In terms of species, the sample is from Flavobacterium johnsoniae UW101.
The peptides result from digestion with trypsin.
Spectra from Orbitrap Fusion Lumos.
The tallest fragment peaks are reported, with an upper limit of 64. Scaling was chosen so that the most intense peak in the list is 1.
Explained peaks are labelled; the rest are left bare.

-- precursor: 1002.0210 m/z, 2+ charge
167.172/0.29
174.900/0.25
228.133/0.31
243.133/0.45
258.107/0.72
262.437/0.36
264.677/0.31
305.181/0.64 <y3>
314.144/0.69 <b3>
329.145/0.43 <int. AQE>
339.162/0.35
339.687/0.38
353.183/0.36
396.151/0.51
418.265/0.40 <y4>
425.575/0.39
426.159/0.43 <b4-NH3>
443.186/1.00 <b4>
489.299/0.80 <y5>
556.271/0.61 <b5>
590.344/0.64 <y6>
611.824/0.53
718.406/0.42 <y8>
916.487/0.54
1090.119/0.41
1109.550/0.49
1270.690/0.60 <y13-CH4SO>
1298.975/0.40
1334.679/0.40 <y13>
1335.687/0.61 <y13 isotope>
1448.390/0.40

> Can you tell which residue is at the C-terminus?
Lysine (K).

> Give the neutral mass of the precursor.
In daltons, 2002.027, from (m/z − 1.00728) × 2.

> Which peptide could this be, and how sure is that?
NAQELLLEINM[Oxidation]GATAIGTK (0.99)

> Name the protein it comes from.
Aspartate ammonia-lyase (Fjoh_3403, A5FEE7), residues 218 to 236.

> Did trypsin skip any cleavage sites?
No site was missed.